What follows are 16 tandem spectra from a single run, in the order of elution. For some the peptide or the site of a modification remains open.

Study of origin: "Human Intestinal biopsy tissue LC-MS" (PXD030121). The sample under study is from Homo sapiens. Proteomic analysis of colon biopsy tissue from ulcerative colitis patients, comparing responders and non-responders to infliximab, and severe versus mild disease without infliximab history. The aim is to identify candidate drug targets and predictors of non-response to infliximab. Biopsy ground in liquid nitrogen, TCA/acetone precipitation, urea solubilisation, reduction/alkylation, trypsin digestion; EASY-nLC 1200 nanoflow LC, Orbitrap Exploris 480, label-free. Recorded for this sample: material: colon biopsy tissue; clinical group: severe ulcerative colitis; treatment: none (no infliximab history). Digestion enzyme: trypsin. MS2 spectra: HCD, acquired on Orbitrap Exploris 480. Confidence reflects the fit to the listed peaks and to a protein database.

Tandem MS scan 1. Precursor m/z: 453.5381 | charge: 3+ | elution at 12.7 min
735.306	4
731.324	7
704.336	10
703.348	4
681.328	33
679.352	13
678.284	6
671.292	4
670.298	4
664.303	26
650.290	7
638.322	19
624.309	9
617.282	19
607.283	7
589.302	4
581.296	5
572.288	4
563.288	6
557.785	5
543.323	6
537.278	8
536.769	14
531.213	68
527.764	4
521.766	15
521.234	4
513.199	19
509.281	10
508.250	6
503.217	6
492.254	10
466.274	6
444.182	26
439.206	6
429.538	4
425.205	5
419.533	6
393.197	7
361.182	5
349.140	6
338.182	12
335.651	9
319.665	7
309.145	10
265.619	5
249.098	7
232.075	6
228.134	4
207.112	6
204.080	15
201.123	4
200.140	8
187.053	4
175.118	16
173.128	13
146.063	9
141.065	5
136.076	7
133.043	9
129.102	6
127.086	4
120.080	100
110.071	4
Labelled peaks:
120.08  imm F
136.08  imm Y
175.12  y(1)
338.18  y(2)
444.18  b(4)
492.25  y(3)-NH3
503.22  a(5)
509.28  y(3)
513.20  b(5)-H2O
531.21  b(5)
607.28  y(4)-NH3
624.31  y(4)
650.29  a(6)
664.30  y(5)-NH3
678.28  b(6)
681.33  y(5)
735.31  b(7)
Call: RGDDSFGDK[+43.0058]YR [probable]

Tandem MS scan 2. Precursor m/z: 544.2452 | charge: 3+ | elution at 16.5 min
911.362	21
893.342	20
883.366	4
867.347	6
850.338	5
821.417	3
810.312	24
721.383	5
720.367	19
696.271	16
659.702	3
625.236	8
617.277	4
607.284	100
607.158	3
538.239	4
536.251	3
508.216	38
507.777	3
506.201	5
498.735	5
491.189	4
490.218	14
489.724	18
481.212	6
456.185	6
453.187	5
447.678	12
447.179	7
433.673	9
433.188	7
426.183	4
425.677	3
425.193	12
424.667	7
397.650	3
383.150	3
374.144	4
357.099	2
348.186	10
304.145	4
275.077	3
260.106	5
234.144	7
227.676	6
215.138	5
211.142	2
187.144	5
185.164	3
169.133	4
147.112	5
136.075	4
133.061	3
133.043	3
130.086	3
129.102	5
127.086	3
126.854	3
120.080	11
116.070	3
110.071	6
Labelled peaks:
110.07  imm H
120.08  imm F
129.10  y(1)-H2O
130.09  y(1)-NH3
133.04  imm C(cam)
147.11  y(1)
187.14  internal TI-CO
215.14  internal TI
234.14  y(2)
260.11  internal VC[+57.0215]
304.15  y(5)^2
348.19  y(3)
425.19  a(4)
447.18  b(9)-H2O^2
453.19  b(4)
456.19  b(9)^2
491.19  y(4)-NH3
508.22  y(4)
538.24  p-H2O^3
607.28  y(5)
625.24  b(6)
696.27  b(7)
720.37  y(6)
810.31  b(8)
821.42  y(7)
883.37  a(9)
893.34  b(9)-H2O
911.36  b(9)
Call: FN[-17.0265]AHGDANTIVC[+57.0215]NSK [likely]

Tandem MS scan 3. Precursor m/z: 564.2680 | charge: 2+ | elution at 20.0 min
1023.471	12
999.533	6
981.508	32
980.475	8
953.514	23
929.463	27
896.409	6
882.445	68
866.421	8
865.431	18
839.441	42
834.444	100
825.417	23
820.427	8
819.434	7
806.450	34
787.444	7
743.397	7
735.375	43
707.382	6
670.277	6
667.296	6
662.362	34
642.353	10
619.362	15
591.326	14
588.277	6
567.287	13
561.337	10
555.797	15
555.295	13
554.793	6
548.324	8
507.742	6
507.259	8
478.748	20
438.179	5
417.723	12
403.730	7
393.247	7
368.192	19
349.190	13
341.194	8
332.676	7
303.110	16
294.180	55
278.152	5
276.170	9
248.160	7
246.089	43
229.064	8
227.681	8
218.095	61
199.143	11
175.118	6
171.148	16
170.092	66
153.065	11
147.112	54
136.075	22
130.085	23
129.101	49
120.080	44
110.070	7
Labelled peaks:
129.10  y(1)-H2O
130.09  y(1)-NH3
136.08  imm Y
147.11  y(1)
218.10  a(2)
229.06  b(2)-NH3
246.09  b(2)
278.15  y(2)
303.11  b(3)
349.19  y(3)
591.33  y(5)
662.36  y(6)
825.42  y(7)
882.45  y(8)
Call: NMGYAAK[+43.0058]AMK [probable]

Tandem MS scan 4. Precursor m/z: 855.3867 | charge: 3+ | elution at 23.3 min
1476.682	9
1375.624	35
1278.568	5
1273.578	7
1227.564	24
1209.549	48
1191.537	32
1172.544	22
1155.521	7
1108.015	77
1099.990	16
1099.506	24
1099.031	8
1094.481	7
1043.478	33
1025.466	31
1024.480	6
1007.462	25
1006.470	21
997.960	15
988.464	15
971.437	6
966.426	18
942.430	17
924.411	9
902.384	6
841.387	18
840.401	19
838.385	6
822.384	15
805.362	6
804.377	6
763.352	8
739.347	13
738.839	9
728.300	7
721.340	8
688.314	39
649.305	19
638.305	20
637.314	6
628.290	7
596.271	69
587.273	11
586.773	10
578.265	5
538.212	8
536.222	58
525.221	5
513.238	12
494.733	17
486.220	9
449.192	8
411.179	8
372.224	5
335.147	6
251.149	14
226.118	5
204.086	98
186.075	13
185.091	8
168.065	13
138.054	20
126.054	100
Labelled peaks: nothing assigned
Call: no confident match

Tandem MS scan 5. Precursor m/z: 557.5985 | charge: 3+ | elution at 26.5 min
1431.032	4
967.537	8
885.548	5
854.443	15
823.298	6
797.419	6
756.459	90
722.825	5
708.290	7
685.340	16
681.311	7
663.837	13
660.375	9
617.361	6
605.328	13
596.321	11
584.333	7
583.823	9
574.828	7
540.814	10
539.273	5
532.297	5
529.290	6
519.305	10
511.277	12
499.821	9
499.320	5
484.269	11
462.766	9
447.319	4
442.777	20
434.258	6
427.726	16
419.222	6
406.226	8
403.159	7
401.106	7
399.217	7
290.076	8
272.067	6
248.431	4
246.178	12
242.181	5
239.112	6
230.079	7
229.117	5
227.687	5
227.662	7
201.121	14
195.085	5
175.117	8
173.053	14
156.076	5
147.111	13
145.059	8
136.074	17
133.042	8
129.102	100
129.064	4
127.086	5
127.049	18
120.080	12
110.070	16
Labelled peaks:
110.07  imm H
133.04  imm C(cam)
145.06  a(2)
173.05  b(2)
175.12  y(1)
399.22  y(6)^2
403.16  internal C[+57.0215]EL
419.22  y(7)-NH3^2
427.73  y(7)^2
484.27  y(8)^2
532.30  y(9)-NH3^2
540.81  y(9)^2
596.32  y(10)-H2O^2
605.33  y(10)^2
660.38  y(5)
685.34  y(11)^2
797.42  y(6)
854.44  y(7)
967.54  y(8)
Call: GDEC[+57.0215]ELLGHSK[+43.0058]NIR [likely]

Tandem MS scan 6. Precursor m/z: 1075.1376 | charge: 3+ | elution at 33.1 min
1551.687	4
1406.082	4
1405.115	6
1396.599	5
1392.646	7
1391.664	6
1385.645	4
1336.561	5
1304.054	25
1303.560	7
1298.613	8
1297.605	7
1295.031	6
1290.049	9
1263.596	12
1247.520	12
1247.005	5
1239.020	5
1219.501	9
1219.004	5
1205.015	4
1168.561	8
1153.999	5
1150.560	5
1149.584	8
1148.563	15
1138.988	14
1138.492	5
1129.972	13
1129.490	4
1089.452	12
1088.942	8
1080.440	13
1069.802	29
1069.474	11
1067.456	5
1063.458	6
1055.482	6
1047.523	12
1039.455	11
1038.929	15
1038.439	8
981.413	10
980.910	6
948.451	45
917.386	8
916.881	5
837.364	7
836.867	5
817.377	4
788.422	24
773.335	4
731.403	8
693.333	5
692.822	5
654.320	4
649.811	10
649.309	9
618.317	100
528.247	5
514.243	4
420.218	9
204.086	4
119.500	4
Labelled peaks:
420.22  y(4)
528.25  b(10)^2
618.32  y(6)
649.31  b(12)^2
649.81  b(12)^2 M+1
654.32  b(7)
692.82  b(13)^2
731.40  y(7)
788.42  y(8)
817.38  b(8)
836.87  b(15)^2
837.36  b(15)^2 M+1
916.88  b(16)^2
917.39  b(16)^2 M+1
948.45  y(9)
980.91  b(17)^2
981.41  b(17)^2 M+1
1038.44  b(18)^2
1047.52  y(10)
1055.48  b(10)
1069.47  p-NH3^3
1069.80  p-NH3^3 M+1
1080.44  b(19)-NH3^2
1088.94  b(19)^2
1089.45  b(19)^2 M+1
1129.49  b(20)-H2O^2
1129.97  b(20)-NH3^2
1138.49  b(20)^2
1148.56  y(11)
1150.56  b(11)-H2O
1168.56  b(11)
1247.01  b(22)^2
1263.60  y(12)
1295.03  b(23)-NH3^2
1297.61  b(12)
1298.61  b(12) M+1
1303.56  b(23)^2
1391.66  y(13)
1551.69  y(14)
Call: GGSLTHTYTHIESC[+57.0215]QC[+57.0215]QDTVC[+57.0215]GLPTGTSR [confident]

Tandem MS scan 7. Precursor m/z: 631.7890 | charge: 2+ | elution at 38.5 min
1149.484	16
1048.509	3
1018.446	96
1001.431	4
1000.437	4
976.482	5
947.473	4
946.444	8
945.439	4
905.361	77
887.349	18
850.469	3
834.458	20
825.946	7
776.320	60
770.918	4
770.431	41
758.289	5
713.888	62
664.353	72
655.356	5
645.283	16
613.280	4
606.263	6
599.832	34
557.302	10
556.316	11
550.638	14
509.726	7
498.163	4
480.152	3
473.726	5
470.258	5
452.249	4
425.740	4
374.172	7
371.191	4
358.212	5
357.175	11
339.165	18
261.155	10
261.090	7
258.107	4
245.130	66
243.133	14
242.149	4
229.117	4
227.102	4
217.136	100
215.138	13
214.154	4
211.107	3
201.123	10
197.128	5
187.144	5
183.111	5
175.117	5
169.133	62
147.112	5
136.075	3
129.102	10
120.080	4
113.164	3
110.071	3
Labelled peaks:
129.10  y(1)-H2O
147.11  y(1)
215.14  internal IE-CO
217.14  a(2)
243.13  internal IE
245.13  b(2)
261.09  internal EM
261.16  y(2)
358.21  b(3)
374.17  internal MIE
509.73  y(9)^2
645.28  y(6)
776.32  y(7)
887.35  y(8)-H2O
905.36  y(8)
1000.44  y(9)-H2O
1018.45  y(9)
1149.48  y(10)
Call: LMIEMDGT[-18.0106]ENK [possible]; LMIEMD[-18.0106]GTENK [unlikely]; LMIEMDGTE[-18.0106]NK [unlikely]

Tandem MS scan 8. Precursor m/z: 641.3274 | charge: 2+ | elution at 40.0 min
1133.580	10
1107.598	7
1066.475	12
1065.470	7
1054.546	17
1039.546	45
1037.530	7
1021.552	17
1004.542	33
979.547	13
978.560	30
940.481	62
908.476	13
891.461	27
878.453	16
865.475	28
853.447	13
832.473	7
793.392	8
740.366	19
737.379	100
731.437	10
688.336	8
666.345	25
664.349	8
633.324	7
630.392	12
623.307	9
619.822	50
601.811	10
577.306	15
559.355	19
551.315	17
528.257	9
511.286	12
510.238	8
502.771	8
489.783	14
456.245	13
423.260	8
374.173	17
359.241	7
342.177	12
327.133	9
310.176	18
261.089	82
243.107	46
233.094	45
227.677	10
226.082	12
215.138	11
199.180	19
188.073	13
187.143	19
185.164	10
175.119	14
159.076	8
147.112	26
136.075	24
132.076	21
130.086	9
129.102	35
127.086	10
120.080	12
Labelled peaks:
129.10  y(1)-H2O
130.09  y(1)-NH3
136.08  imm Y
147.11  y(1)
233.09  a(2)
261.09  b(2)
310.18  y(2)
374.17  b(3)
423.26  y(3)
502.77  y(8)-NH3^2
511.29  y(8)^2
551.32  y(4)
666.35  y(5)
737.38  y(6)
891.46  y(7)-NH3
908.48  y(7)
1004.54  y(8)-NH3
1021.55  y(8)
1133.58  y(9)-NH3
Call: MELK[+43.0058]ADQLYK [probable]

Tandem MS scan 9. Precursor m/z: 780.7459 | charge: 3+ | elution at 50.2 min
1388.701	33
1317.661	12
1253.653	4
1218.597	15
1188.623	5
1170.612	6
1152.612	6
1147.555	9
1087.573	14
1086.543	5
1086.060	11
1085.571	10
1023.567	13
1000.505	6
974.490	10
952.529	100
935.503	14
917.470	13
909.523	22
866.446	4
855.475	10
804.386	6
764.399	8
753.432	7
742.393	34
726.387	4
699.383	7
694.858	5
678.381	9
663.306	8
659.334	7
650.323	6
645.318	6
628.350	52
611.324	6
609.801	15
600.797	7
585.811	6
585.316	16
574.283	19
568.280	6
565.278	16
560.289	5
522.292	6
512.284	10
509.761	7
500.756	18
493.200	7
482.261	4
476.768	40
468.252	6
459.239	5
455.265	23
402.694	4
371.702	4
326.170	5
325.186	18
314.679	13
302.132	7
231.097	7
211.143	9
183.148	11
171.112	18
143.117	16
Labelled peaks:
143.12  a(2)
171.11  b(2)
183.15  internal PL-CO
211.14  internal PL
231.10  internal TE
302.13  internal TEA
314.68  y(5)^2
325.19  internal PLN
371.70  y(6)^2
468.25  y(8)-NH3^2
476.77  y(8)^2
493.20  internal PEEH
512.28  y(9)^2
585.81  b(11)-H2O^2
611.32  y(5)-NH3
628.35  y(5)
650.32  b(12)-H2O^2
659.33  b(12)^2
663.31  b(6)
694.86  b(13)^2
742.39  y(6)
855.48  y(7)
935.50  y(8)-NH3
952.53  y(8)
974.49  b(9)
1023.57  y(9)
1085.57  y(19)^2
1087.57  b(10)
1152.61  y(10)
1170.61  b(11)-H2O
1188.62  b(11)
1253.65  y(11)
1317.66  b(12)
1388.70  b(13)
Call: VAPEEHPTLLTEAPLNPK[+43.0058]ANR [probable]

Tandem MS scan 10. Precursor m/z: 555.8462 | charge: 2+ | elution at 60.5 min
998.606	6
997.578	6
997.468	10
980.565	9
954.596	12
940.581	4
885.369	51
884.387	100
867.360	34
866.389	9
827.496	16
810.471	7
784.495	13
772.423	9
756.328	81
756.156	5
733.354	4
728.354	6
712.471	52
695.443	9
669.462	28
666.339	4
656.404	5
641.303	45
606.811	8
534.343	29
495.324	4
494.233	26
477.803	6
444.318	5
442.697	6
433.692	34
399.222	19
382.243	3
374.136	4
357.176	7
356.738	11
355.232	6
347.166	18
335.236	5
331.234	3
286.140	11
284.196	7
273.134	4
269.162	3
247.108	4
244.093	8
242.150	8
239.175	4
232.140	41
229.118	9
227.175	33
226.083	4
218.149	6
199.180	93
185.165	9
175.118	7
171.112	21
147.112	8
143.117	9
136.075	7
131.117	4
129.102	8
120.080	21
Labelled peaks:
129.10  y(1)-H2O
143.12  a(2)
147.11  y(1)
171.11  b(2)
218.15  y(2)
284.20  b(3)
331.23  y(3)
356.74  y(6)^2
399.22  b(4)
444.32  y(4)
695.44  y(6)-NH3
712.47  y(6)
810.47  y(7)-NH3
827.50  y(7)
940.58  y(8)
Call: LGLDPK[+43.0058]LLAK [probable]

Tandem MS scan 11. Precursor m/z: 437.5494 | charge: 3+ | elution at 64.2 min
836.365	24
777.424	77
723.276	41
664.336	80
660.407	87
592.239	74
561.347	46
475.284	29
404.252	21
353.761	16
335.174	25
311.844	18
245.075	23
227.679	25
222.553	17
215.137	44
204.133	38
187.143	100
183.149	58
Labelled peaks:
204.13  y(2)
245.08  b(2)
404.25  y(4)
475.28  y(5)
592.24  b(5)
723.28  b(6)
836.37  b(7)
Call: EDLHD[-18.0106]MLASLGK [likely]; ED[-18.0106]LHDMLASLGK [unlikely]; E[-18.0106]DLHDMLASLGK [unlikely]

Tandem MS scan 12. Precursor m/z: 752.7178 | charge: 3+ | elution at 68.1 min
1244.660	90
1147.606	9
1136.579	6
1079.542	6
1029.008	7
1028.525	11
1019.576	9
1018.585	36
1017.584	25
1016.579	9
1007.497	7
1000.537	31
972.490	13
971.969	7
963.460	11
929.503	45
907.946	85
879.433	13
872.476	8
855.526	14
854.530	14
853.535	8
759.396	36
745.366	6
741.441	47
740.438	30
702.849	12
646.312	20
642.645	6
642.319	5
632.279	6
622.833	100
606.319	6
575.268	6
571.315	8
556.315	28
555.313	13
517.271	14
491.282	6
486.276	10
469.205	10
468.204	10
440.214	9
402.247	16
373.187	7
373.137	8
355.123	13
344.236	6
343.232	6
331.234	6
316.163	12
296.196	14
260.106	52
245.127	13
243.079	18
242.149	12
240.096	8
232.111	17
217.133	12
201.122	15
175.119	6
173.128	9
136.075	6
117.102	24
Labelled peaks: nothing assigned
Call: unknown

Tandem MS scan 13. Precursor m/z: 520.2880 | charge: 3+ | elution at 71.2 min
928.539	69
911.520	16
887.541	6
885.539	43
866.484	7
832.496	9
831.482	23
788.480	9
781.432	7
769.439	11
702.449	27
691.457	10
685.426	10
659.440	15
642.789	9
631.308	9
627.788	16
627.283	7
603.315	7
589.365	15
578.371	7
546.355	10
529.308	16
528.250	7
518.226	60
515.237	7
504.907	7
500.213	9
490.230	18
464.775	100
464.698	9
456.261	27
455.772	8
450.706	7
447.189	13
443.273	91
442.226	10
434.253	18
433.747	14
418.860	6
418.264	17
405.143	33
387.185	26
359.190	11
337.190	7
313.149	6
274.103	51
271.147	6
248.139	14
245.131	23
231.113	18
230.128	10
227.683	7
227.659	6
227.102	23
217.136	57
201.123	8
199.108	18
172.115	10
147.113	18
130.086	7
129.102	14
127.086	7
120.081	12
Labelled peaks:
129.10  y(1)-H2O
130.09  y(1)-NH3
147.11  y(1)
199.11  internal PE-CO
201.12  y(4)-NH3^2
217.14  a(2)
227.10  internal PE
245.13  b(2)
274.10  internal SDA
387.19  internal ISDA
418.26  y(4)
447.19  b(4)
455.77  y(8)-H2O^2
456.26  y(8)-NH3^2
464.78  y(8)^2
490.23  a(5)
500.21  b(5)-H2O
518.23  b(5)
589.37  y(5)
603.32  a(6)
631.31  b(6)
685.43  y(6)-NH3
702.45  y(6)
911.52  y(8)-NH3
928.54  y(8)
Call: MISDAIPELK[+43.0058]ASIK [probable]

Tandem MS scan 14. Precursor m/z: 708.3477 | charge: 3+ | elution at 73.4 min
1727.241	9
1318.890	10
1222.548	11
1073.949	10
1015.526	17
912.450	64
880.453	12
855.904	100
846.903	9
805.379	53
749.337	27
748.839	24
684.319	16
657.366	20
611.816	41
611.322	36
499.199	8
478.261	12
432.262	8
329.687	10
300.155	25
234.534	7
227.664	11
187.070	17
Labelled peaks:
187.07  b(2)
300.16  b(3)
657.37  y(6)
684.32  y(13)^2
748.84  y(14)^2
749.34  y(14)^2 M+1
805.38  y(15)^2
846.90  y(16)-H2O^2
855.90  y(16)^2
912.45  y(17)^2
1015.53  y(10)
1222.55  b(12)
Call: EGIITIESQDGGPFPQLGSR and a sodium ion in place of a proton (+21.982 Da), position not fixed by the fragments [probable]

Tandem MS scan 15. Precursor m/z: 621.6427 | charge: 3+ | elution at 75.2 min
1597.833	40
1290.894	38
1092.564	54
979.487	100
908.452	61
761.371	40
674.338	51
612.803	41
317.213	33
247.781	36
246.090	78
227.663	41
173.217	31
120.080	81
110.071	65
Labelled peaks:
110.07  imm H
120.08  imm F
246.09  b(2)
674.34  y(6)
761.37  y(7)
908.45  y(8)
979.49  y(9)
1092.56  y(10)
Call: MNIFQHLAFSDVDVAR [probable]

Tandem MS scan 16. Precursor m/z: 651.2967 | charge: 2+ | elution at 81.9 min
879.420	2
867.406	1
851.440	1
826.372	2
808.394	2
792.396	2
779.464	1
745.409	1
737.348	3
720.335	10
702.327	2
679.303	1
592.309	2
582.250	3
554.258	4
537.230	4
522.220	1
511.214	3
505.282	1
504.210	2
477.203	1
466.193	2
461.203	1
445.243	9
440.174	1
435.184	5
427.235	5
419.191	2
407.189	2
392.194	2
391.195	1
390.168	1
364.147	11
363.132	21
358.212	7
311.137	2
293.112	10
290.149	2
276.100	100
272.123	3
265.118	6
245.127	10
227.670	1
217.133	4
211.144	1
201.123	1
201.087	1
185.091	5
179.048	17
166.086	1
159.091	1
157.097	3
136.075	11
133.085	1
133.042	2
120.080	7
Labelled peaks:
120.08  imm F
133.04  imm C(cam)
136.08  imm Y
157.10  internal SP-CO
179.05  y(1)
185.09  internal SP
201.09  internal EA
201.12  internal LS
217.13  internal FP-CO
245.13  internal FP
265.12  a(2)
272.12  internal EAA
276.10  y(2)
290.15  internal AAF
293.11  b(2)
358.21  internal PFL
363.13  y(3)
364.15  b(3)
392.19  internal FPF
407.19  a(4)
419.19  internal EAAF
435.18  b(4)
445.24  internal PFLS
505.28  internal FPFL
554.26  a(5)
582.25  b(5)
679.30  b(6)
702.33  y(6)-H2O
720.34  y(6)
826.37  b(7)
867.41  y(7)
Call: YEAAFPFLSPC[+57.0215] [confident]